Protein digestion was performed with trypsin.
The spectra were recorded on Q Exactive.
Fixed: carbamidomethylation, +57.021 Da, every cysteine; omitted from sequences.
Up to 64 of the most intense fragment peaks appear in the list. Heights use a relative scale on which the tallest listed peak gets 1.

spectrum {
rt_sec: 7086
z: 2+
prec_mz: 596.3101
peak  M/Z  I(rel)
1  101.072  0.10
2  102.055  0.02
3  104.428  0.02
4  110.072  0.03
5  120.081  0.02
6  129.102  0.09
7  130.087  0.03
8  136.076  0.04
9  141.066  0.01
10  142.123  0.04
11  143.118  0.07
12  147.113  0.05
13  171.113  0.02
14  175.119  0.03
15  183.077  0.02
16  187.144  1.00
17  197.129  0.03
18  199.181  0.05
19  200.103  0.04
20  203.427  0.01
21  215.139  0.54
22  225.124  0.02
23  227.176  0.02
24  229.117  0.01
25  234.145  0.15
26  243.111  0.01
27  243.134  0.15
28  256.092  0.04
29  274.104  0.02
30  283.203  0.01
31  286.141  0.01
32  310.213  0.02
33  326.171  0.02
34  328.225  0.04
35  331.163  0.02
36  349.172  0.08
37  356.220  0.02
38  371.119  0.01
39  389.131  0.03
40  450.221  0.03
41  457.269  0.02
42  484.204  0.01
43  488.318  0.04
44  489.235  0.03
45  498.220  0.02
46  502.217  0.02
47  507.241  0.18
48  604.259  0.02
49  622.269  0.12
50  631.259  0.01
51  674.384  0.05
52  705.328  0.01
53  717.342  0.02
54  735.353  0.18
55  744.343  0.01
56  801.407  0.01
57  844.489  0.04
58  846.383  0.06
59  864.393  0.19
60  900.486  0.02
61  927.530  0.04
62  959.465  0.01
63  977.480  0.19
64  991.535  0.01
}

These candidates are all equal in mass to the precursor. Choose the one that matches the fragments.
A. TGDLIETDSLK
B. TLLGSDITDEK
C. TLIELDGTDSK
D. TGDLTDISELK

C; TLIELDGTDSK. Matched b and y ions stand at 2 for A, 6 for B, 12 for C and 2 for D.

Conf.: 99%
Fragment ions: 147.113 [y1+] | 234.145 [y2+] | 349.172 [y3+] | 450.221 [y4+] | 507.241 [y5+] | 622.269 [y6+] | 735.353 [y7+] | 864.393 [y8+] | 977.480 [y9+] | 215.139 [b2+] | 328.225 [b3+] | 457.269 [b4+] | 129.102 [y1-H2O+] | 130.087 [y1-NH3+] | 331.163 [y3-H2O+] | 604.259 [y6-H2O+] | 717.342 [y7-H2O+] | 846.383 [y8-H2O+] | 959.465 [y9-H2O+] | 197.129 [b2-H2O+] | 310.213 [b3-H2O+] | 187.144 [a2+] | 199.181 [internal-LI-CO] | 225.124 [internal-IE-H2O] | 227.176 [internal-LI] | 229.117 [internal-LD] | 243.134 [internal-IE] | 256.092 [internal-DGT-H2O] | 274.104 [internal-DGT] | 286.141 [internal-LDG] | 356.220 [internal-LIE] | 389.131 [internal-DGTD] | 102.055 [E immonium]